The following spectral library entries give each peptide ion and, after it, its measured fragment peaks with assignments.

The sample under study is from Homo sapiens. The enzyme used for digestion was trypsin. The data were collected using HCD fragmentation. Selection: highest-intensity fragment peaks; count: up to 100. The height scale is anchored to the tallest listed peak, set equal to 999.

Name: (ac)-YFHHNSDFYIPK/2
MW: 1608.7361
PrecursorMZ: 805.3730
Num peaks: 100
101.070 42
101.134 18
102.684 22
108.551 18
110.008 18
110.071 164 immonium H
115.085 19
120.080 126 immonium F
128.072 18
129.102 97 y1-H2O
130.086 55 y1-NH3
136.075 222 immonium Y
141.054 21
147.112 175 y1
155.419 18
178.086 57 a1
203.808 18
203.826 17
222.158 21
226.120 22
226.154 118 y2-H2O
229.351 17
233.166 18
236.060 24
244.165 999 y2
248.161 18
262.111 20
264.355 32
264.888 19
268.165 71
268.228 22
269.740 18
271.022 20
279.714 18
285.076 18
286.175 69
307.142 37
325.157 57 a2
352.129 18
357.251 68 y3
463.187 22 b7-H2O(2+)
472.189 99 b7(2+)
490.210 71 b3
502.866 19
511.273 19
512.794 19
531.718 75
545.720 135 b8(2+)
548.787 69
551.714 19
584.356 54
591.231 18
613.252 81
627.254 84 b9(2+)
629.302 95 y10(2+)
633.144 20
683.352 22
692.355 22
698.361 22
702.390 22
711.436 23
719.876 35
721.365 33
727.862 31
764.305 54
764.912 37
769.739 56
770.070 57
782.424 38
795.834 22
796.389 59
821.927 22
834.589 23
844.048 19
844.474 23
857.926 25
858.409 21
868.153 41
869.459 35
877.412 60
901.380 55
903.693 22
920.987 40
943.370 87 b7
983.507 50
1014.472 42
1039.555 23
1041.562 38
1090.437 174 b8
1120.546 96 y9
1225.546 72
1235.550 60
1249.681 31
1253.500 338 b9
1257.582 83 y10
1324.622 30
1338.634 56
1366.315 37
1366.580 323 b10
1608.810 23
Confidence in the match: high, 99%

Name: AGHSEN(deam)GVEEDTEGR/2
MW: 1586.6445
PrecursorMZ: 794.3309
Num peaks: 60
110.071 703 immonium H
147.113 43
175.119 133 y1
179.092 57
195.088 156 int. GH
215.114 45 y2-NH3
222.134 57
225.098 279 int. HS
232.140 261 y2
238.129 122 a3
248.114 218 b3-H2O
266.125 936 b3
282.120 47 int. GHS
306.119 59
308.135 56
325.161 105 a4
335.146 120 b4-H2O
336.130 51 int. HSE-H2O
353.157 333 b4
354.140 69 int. HSE
361.183 61 y3
436.193 79
454.203 76 a5
462.230 503 y4
464.188 222 b5-H2O
469.167 123 int. HSEN(deam)
482.199 169 b5
577.257 166 y5
579.215 83 b6-H2O
597.224 142 b6
625.783 44
636.239 42 b7-H2O
654.247 88 b7
695.332 142
706.298 178 y6
712.292 45
721.294 240 y13-H2O(2+)
730.299 317 y13(2+)
741.297 69
750.311 47
753.320 60 b8
759.315 52
762.866 93
776.821 64
785.324 195 parent-H2O(2+)
835.342 162 y7
934.419 64 y8
973.426 46 y9-H2O
991.431 999 y9
1060.456 74
1088.448 91 y10-H2O
1106.459 822 y10
1126.439 46
1217.488 133 y11-H2O
1218.509 62
1235.501 496 y11
1286.527 50
1304.524 135 y12-H2O
1322.533 896 y12
1332.529 44
Confidence in the match: high, 99%

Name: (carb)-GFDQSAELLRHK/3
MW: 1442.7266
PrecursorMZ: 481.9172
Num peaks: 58
101.035 70 b1
103.055 24
110.071 129 immonium H
120.081 999 immonium F
122.214 20
129.103 92 y1-H2O
130.086 111 y1-NH3
133.061 96
134.741 19
136.076 168
140.145 19
147.113 90 y1
177.102 403
177.116 24
189.123 21
205.097 38
227.065 31
244.093 98 int. DQ
245.139 18
248.103 22 b2
260.104 99
263.102 81 int. FD
266.160 26 y2-H2O
278.114 99
284.170 24 y2
306.671 43
320.124 20
324.722 20
333.727 29 y5(2+)
349.188 19
355.198 23
377.184 92
457.734 20
458.238 21
460.265 23
468.269 29 y8-H2O(2+)
477.278 160 y8(2+)
506.262 28
511.764 70
523.794 28
525.765 25
532.302 126 y9-H2O(2+)
532.798 188 y9-NH3(2+)
541.309 97 y9(2+)
553.356 31 y4
568.307 26
580.801 28
581.310 37
589.819 114 y10-H2O(2+)
590.315 140 y10-NH3(2+)
598.822 381 y10(2+)
666.439 90 y5
672.357 100 y11(2+)
795.477 66 y6
866.522 43 y7
936.509 22 y8-NH3
953.546 124 y8
962.502 23
Confidence in the match: high, 99%